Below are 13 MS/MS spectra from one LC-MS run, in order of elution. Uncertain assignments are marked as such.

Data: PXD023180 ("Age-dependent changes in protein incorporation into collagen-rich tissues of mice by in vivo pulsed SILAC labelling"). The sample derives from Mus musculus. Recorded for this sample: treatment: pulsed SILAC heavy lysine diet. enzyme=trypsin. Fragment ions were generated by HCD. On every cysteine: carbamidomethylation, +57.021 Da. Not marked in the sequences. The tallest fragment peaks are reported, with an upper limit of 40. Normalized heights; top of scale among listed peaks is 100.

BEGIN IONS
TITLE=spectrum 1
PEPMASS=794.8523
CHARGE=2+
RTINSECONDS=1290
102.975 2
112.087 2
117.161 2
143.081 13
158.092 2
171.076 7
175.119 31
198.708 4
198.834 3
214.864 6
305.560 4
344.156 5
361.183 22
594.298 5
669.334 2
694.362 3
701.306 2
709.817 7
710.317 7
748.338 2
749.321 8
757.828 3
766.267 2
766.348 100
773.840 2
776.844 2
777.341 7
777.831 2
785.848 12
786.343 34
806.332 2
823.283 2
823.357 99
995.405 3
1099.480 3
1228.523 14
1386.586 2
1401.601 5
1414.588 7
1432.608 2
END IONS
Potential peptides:
  GP(+15.99)P(+15.99)GPRGDP(+15.99)GYEGER (moderate, 70%)
  another sequence or form (very weak, 30%)
Peak assignments:
b8 766.348
y7 823.357
precursor-NH3^2 786.343
y1 175.119
y3 361.183
b12 1228.523
a2 143.081
precursor-H2O^2 785.848
b8-NH3 749.321
y6 710.317
b14 1414.588
b2 171.076
y13^2 709.817
y3-NH3 344.156
y13-NH3 1401.601
b6 594.298
y14-NH3^2 757.828
b11 1099.480
y9 995.405
y13-NH3^2 701.306
y7-NH3 806.332
a14 1386.586
y1-NH3 158.092
imm R-NH3 112.087
b8-H2O 748.338

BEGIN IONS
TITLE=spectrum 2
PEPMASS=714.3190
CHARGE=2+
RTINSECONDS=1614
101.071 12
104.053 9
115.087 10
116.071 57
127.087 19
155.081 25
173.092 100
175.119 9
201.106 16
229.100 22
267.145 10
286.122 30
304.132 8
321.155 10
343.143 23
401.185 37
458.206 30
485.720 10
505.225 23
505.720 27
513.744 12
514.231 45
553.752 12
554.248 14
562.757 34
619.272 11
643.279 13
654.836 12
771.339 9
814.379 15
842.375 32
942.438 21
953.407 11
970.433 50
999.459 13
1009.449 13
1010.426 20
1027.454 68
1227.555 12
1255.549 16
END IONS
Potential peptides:
  QGDRGEAGAQGPMGP (very strong, 99%)
Modified residues: none
Chemical formula: C56H90N20O22S
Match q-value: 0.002
Peptide ends: one end was not made by the enzyme
Peak assignments:
y2 173.092
b11 1027.454
y1 116.071
b10 970.433
b5 514.231
y4 401.185
b12^2 562.757
b9 842.375
y3-H2O 286.122
y5 458.206
b11-NH3^2 505.720
y2-H2O 155.081
b11-H2O^2 505.225
internal GPMG 343.143
internal PM 229.100
a10 942.438
b11-NH3 1010.426
b13 1255.549
internal PM-CO 201.106
a9 814.379
b12-NH3^2 554.248
a11 999.459
b6 643.279
b11-H2O 1009.449
a13 1227.555
a1 101.071
b12-H2O^2 553.752
b13-H2O^2 619.272
b10-NH3 953.407
b10^2 485.720
imm M 104.053
b8 771.339
y3 304.132

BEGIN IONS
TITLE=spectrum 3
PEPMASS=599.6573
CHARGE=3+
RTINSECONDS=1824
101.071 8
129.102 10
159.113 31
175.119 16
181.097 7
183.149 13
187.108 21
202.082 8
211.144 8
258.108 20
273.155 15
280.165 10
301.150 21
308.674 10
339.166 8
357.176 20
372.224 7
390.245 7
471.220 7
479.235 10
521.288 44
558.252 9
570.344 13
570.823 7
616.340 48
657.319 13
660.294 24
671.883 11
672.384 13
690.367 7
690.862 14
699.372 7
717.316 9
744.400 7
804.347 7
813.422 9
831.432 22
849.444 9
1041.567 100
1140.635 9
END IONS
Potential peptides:
  VSGGVQEVPLSQPESKR (very strong, 99%)
Modified residues: none
Chemical formula: C76H129N23O27
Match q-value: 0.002
Peptide ends: one end was not made by the enzyme
Peak assignments:
y9 1041.567
y5 616.340
y9^2 521.288
a2 159.113
y7 831.432
b2 187.108
b4 301.150
internal QE 258.108
internal VQE 357.176
y1 175.119
a4 273.155
y12-NH3^2 690.862
b7 657.319
internal PL-CO 183.149
y5^2 308.674
y16^2 849.444
y7-H2O 813.422
y10 1140.635
internal VQE-H2O 339.166
internal PL 211.144
imm Q 101.071
internal SGG 202.082
y10^2 570.823
y12^2 699.372
y3 390.245
y6 744.400
y12-H2O^2 690.367

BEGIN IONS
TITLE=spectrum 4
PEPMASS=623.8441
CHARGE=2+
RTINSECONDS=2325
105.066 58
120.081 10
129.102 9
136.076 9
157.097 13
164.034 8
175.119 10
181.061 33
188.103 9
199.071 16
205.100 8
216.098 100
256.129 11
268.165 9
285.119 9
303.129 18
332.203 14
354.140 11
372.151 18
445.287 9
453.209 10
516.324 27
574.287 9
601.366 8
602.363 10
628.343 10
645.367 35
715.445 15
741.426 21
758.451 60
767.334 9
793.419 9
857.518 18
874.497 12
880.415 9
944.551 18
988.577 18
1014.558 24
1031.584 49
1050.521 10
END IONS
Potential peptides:
  SQSSVLEAIR(+0.98)R (strong, 85%)
  another sequence or form (very weak, 15%)
Modified residues: citrullination on R10
Chemical formula: C51H91N17O19
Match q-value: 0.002
Peak assignments:
b2 216.098
y6 758.451
y9 1031.584
y5 645.367
y4 516.324
y9-NH3 1014.558
y6-NH3 741.426
y8 944.551
y7 857.518
b3 303.129
b4-H2O 372.151
b2-NH3 199.071
y2 332.203
y1 175.119
y5-NH3 628.343
a2 188.103
y3 445.287
b3-H2O 285.119

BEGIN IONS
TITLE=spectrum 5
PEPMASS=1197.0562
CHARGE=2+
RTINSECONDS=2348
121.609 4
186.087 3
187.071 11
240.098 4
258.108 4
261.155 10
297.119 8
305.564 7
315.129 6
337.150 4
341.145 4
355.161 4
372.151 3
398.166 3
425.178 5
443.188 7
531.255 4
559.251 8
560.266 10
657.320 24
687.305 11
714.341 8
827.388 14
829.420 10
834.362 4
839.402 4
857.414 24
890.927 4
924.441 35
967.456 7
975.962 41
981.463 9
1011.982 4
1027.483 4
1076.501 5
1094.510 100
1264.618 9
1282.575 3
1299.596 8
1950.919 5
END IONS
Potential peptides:
  GEQGAP(+15.99)GPSGFQGLP(+15.99)GPP(+15.99)GPP(+15.99)GEGGK (moderate, 70%)
  another sequence or form (very weak, 30%)
Peak assignments:
y12 1094.510
y21^2 975.962
y10 924.441
y7 657.320
y9 827.388
b2 187.071
y6 560.266
y3 261.155
y14 1264.618
y11 981.463
b14 1299.596
y8 714.341
b3-H2O 297.119
internal P(+15.99)GPSGF 559.251
b5 443.188
y21-NH3^2 967.456
b3 315.129
b5-H2O 425.178
y12-H2O 1076.501
y21 1950.919
internal P(+15.99)GPS 355.161
y19^2 890.927
internal EQ 258.108
internal EQ-H2O 240.098
b14-NH3 1282.575
internal QG 186.087
b4 372.151

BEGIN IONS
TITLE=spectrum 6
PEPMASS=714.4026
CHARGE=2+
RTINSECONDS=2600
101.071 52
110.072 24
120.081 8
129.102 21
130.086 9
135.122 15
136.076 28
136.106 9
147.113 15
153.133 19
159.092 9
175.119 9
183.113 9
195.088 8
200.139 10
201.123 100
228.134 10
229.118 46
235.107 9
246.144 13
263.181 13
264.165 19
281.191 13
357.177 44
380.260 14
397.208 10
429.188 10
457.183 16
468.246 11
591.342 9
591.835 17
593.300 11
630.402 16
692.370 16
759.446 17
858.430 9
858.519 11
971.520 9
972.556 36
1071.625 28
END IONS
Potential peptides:
  DLQVNVEHLVQK(+6.02) (very strong, 99%)
Modified residues: a heavy SILAC label on K12
Chemical formula: C56[13C]6H104N18O20
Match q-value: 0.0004
Peak assignments:
a2 201.123
imm Q 101.071
b2 229.118
b3 357.177
y8 972.556
y9 1071.625
imm H 110.072
y2-NH3 264.165
y1 153.133
y10-NH3^2 591.835
y6 759.446
y5 630.402
y1-H2O 135.122
y3 380.260
y2 281.191
y2-H2O 263.181
y7 858.519
internal QV-CO 200.139
internal QV 228.134
y1-NH3 136.106
y10-H2O^2 591.342

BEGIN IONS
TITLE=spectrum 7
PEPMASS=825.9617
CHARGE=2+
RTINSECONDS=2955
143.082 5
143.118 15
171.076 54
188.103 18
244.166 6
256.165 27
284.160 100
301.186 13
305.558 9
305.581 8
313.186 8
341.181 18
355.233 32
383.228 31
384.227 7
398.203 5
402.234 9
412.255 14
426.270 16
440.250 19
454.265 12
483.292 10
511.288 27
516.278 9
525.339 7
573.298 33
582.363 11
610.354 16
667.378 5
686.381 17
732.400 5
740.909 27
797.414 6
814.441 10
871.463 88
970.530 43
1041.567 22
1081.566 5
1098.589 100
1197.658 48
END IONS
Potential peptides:
  GIP(+15.99)GIVGAVGQIGNTGPK (moderate, 75%)
  another sequence or form (very weak, 25%)
Peak assignments:
y12 1098.589
b3 284.160
y9 871.463
internal P(+15.99)G 171.076
y13 1197.658
y10 970.530
y6 573.298
internal P(+15.99)GIV 383.228
y16^2 740.909
internal P(+15.99)GIVGA 511.288
a3 256.165
y11 1041.567
internal P(+15.99)GIVG 440.250
b4 341.181
y7 686.381
b7 610.354
a5 426.270
a2 143.118
y3 301.186
b5 454.265
a7 582.363
y8 814.441
y4 402.234
y5 516.278
a4 313.186
y4-H2O 384.227
y2 244.166
y8-NH3 797.414
y12-NH3 1081.566
y16-NH3^2 732.400
internal P(+15.99)G-CO 143.082

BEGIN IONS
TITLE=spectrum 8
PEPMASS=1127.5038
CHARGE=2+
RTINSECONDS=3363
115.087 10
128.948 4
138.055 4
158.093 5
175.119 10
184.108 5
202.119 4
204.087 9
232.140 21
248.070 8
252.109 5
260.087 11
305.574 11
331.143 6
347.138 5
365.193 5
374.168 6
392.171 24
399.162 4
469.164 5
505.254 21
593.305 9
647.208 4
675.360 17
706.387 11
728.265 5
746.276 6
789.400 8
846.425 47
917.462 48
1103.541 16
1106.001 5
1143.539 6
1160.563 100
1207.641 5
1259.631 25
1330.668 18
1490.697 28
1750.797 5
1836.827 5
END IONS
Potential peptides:
  DGSRSCVCAVGWAGNGLLCGR with an M+2 precursor (strong, 90%)
Modified residues: only the fixed ones
Chemical formula: C90H146N32O30S3
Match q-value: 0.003
Peak assignments:
y11 1160.563
y9 917.462
y8 846.425
y14 1490.697
y12 1259.631
y3 392.171
y2 232.140
y4 505.254
y13 1330.668
y6 675.360
y10 1103.541
b3 260.087
y1 175.119
y7 789.400
internal SC 248.070
y11-NH3 1143.539
internal VCA 331.143
y1-NH3 158.093
y17 1836.827
internal SCV 347.138
b4-NH3 399.162

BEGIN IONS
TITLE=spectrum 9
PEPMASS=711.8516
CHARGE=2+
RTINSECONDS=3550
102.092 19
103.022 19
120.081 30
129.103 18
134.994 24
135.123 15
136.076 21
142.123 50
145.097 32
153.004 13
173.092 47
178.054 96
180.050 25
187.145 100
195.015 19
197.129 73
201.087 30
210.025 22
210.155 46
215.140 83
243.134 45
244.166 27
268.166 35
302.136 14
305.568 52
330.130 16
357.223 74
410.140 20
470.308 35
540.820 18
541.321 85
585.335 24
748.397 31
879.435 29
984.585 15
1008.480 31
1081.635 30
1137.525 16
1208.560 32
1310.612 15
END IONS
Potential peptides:
  ITAEEMYDIFGK(+6.02) (very strong, 99%)
Modified residues: a heavy SILAC label on K12
Chemical formula: C58[13C]6H97N13O21S
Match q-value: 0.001
Peak assignments:
a2 187.145
b2 215.140
y3 357.223
b2-H2O 197.129
internal TA 173.092
y2 210.155
y4 470.308
b3-H2O 268.166
internal TA-CO 145.097
y10 1208.560
y8 1008.480
y6 748.397
internal AE 201.087
imm F 120.081
y7 879.435
y5 585.335
imm Y 136.076
internal MYD 410.140
internal AEE 330.130
y9 1137.525
y1-H2O 135.123
internal TAE 302.136

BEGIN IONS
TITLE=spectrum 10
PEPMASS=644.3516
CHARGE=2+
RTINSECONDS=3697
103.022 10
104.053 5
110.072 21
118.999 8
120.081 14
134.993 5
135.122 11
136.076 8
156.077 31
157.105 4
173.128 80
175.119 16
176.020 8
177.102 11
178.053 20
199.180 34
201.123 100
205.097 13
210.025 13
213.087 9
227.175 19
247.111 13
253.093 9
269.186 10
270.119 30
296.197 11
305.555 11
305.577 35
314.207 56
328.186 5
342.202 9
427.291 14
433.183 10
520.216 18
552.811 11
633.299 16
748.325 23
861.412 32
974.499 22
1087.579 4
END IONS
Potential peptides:
  SLILLDLSYNH (very strong, 99%)
Modified residues: none
Chemical formula: C59H94N14O18
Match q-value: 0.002
Peptide ends: one end was not made by the enzyme
Peak assignments:
b2 201.123
a2 173.128
b3 314.207
internal LI-CO 199.180
y7 861.412
y1 156.077
y2 270.119
y6 748.325
y8 974.499
imm H 110.072
internal LI 227.175
y4 520.216
y5 633.299
b4 427.291
b3-H2O 296.197
y3 433.183
internal LLD 342.202
y2-NH3 253.093
imm Y 136.076
y9 1087.579

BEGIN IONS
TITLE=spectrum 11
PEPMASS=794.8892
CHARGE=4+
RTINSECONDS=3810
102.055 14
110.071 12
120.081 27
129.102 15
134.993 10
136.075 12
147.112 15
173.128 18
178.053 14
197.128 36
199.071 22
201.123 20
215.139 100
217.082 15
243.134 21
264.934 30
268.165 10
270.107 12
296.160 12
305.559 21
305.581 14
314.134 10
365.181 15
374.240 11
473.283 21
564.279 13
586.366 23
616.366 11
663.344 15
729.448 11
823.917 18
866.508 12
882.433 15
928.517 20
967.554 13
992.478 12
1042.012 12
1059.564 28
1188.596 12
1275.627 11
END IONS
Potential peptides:
  EIASEPSELHVSYSPDFSTMTHLLENLK with an M+2 precursor (strong, 90%)
Modified residues: none
Chemical formula: C140H216N34O48S
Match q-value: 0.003
Peak assignments:
a2 215.139
imm F 120.081
b2 243.134
internal PSELHV 663.344
y1-H2O 129.102
y23^3 882.433
y1 147.112
a1 102.055
y8 967.554
internal PSELH 564.279
imm Y 136.075
y7 866.508
b3-H2O 296.160
imm H 110.071
y6 729.448
y5 616.366
y3 374.240
internal SEP 314.134

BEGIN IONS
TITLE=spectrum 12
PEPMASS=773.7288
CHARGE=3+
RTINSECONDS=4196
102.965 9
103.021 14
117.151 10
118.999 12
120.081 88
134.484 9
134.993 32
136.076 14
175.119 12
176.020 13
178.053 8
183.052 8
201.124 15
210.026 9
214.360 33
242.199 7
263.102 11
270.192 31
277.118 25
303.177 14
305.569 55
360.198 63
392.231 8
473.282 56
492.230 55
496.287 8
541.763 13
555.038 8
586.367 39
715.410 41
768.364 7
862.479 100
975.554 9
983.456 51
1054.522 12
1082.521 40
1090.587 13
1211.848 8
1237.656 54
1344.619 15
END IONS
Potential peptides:
  RIPESGGDNGVFDIFELIGGAR (very strong, 99%)
Modified residues: none
Chemical formula: C102H159N29O33
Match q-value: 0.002
Peptide ends: one end was not made by the enzyme
Peak assignments:
y8 862.479
imm F 120.081
y4 360.198
y5 473.282
b10^2 492.230
y11 1237.656
b10 983.456
y7 715.410
b11 1082.521
y6 586.367
b2 270.192
internal FE 277.118
b13 1344.619
y3 303.177
b11^2 541.763
y10 1090.587
a11 1054.522
y1 175.119
internal FD 263.102
y9 975.554
b4 496.287
a2 242.199

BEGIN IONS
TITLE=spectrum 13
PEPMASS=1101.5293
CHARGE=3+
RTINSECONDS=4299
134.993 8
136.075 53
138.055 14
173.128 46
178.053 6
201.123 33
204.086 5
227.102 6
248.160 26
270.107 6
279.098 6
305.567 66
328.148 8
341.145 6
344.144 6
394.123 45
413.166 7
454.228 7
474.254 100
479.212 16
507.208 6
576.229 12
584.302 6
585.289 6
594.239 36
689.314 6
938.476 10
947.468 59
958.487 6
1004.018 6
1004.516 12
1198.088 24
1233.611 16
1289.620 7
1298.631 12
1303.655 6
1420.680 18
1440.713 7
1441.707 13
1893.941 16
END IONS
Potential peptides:
  SLYDDIEAGETTLPGDAIHTMIENLQPETK with an M+1 precursor (strong, 85%)
  another sequence or form (very weak, 15%)
Modified residues: none
Chemical formula: C142H225N35O53S
Peak assignments:
y4 474.254
y17^2 947.468
imm Y 136.075
a2 173.128
internal YDD 394.123
b5 594.239
b2 201.123
y2 248.160
y22^2 1198.088
b4 479.212
y17 1893.941
y23^2 1233.611
y12 isotope 1441.707
y18^2 isotope 1004.516
b5-H2O 576.229
y17-H2O^2 938.476
internal PET 328.148
y12 1440.713
internal PGDAI 454.228
y24-NH3^2 1289.620
internal PGDA 341.145
internal DDI 344.144
b6-H2O 689.314
internal PGD 270.107
y8 958.487
y11 1303.655
internal LYDD 507.208
y5-NH3 585.289
internal YD 279.098
internal PE 227.102
y5-H2O 584.302
y18^2 1004.018